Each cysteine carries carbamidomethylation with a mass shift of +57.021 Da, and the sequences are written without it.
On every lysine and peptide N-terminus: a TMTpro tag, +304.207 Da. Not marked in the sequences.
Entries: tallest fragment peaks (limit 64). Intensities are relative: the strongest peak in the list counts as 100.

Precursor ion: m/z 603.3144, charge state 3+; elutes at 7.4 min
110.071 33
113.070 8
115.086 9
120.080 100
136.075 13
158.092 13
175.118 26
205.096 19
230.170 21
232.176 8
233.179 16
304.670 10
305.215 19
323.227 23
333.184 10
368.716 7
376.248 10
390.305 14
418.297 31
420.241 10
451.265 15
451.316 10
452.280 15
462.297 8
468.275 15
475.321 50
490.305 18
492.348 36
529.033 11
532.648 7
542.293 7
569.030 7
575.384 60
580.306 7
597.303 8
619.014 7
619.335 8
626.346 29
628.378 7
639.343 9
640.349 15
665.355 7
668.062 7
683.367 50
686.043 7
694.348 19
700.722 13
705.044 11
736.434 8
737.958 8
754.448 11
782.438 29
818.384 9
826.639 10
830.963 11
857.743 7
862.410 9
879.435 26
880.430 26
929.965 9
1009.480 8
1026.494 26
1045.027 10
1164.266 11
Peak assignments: immonium F at 120.080, b4 at 683.367, b5 at 782.438, b3 at 626.346, y7 at 879.435, y1 at 175.118, y8 at 1026.494, y5 at 694.348, whole tag at 305.215, b1 at 468.275, y3 at 451.265, immonium Y at 136.075, y1-NH3 at 158.092, y7-NH3 at 862.410, y8-NH3 at 1009.480, prec-H2O 3+ at 597.303, b4-H2O at 665.355, y4 at 580.306
Sequence: YGTGVFGQNEYLR (99%)
Modified residues: only the fixed ones | Elemental formula: C76[13C]7H123N19[15N]2O24 | Calculated mass: 1806.9225 Da | Precursor error: -0.6 ppm | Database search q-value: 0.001 | From protein: Protein C1orf43 (C1orf43, Q9BWL3) | Residues whose order the peaks leave open: G2-T3, G7-Q8, Y11-L12

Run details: The sample derives from Homo sapiens. Recorded for this sample: run type: fraction series; material: spinal cord tissue; extract: high-pH reversed-phase peptide fraction; fraction: 86. The proteins had been digested by trypsin. Mass spectrometer Orbitrap Astral, fragmentation HCD.